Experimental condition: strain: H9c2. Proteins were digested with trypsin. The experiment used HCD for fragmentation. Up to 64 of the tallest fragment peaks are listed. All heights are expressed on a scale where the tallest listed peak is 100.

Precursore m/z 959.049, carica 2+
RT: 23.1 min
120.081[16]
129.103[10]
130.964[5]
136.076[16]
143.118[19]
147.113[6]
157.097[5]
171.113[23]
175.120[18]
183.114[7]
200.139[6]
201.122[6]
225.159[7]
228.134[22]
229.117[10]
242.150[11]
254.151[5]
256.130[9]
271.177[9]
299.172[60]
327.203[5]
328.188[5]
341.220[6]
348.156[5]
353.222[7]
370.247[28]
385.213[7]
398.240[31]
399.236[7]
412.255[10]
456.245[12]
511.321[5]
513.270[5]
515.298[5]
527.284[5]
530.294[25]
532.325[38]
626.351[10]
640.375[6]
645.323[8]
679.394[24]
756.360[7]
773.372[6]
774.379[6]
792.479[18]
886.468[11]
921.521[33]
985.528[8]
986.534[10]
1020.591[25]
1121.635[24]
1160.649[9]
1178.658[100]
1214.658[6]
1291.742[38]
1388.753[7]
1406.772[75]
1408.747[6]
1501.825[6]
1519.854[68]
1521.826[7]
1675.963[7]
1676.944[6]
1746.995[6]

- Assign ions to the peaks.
  * 175.120 = y1 +R
* 532.325 = y4 +PIF
* 679.394 = y5 +F
* 792.479 = y6 +I
* 921.521 = y7 +E
* 1020.591 = y8 +V
* 1121.635 = y9 +T
* 1178.658 = y10 +G
* 1291.742 = y11 +L
* 1406.772 = y12 +D
* 1519.854 = y13 +I
* 1746.995 = y16 +AGV
* 171.113 = b2 +AV
* 242.150 = b3 +A
* 299.172 = b4 +G
* 398.240 = b5 +V
* 511.321 = b6 +I
* 626.351 = b7 +D
* 515.298 = y4-17
* 1160.649 = y10-18
* 1388.753 = y12-18
* 143.118 = a2
* 271.177 = a4
* 370.247 = a5
* 129.103 = int. GV-28
* 157.097 = int. GV
* 183.114 = int. TV-18
* 201.122 = int. TV
* 228.134 = int. VAG
* 229.117 = int. ID
* 327.203 = int. VAGV
* 328.188 = int. VID
* 341.220 = int. AGVI
* 120.081 = immonium F

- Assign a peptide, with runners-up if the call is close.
  AVAGVIDLGTVEIFPIFR (very strong, 99%)
Probable co-eluting peptide: TTYFEIFTAGAGIGEVEVVIQDPTGQK (3+, m/z 957.49): y1 147.113, y5 530.294, y6 645.323, y8 886.468, y9 985.528